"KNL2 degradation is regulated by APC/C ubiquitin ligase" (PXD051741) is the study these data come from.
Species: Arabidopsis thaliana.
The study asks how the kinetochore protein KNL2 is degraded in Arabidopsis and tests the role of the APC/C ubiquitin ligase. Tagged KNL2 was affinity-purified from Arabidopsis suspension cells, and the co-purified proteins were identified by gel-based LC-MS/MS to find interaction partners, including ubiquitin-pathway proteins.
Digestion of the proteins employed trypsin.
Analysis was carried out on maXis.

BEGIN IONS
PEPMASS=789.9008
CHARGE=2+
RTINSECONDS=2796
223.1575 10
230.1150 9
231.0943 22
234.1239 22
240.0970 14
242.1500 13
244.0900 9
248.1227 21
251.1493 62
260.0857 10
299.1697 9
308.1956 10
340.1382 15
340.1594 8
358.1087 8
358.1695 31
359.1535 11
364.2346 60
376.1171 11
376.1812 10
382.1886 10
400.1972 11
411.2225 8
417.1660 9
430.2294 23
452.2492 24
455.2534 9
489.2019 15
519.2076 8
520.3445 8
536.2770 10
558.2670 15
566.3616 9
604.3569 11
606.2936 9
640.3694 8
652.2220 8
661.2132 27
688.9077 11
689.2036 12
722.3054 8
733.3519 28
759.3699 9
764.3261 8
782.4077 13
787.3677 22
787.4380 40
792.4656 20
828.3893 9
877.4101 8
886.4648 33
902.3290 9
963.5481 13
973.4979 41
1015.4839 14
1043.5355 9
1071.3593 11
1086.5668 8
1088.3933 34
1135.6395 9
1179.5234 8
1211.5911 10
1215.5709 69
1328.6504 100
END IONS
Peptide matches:
  LHLGDYEWLTFGK, probability 99%
Mods: none
Precursor mass error: -0.5 ppm
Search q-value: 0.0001
Observed mass: 1577.787 Da
Stretches of unproven order: G4-D5, Y6-E7, W8-L9, T10-K13
Peaks accounted for: 452.2492 is y4, 1215.5709 is y10, 1328.6504 is y11, 733.3519 is y12^2+, 251.1493 is b2, 364.2346 is b3, 536.2770 is b5, 828.3893 is b7, 223.1575 is a2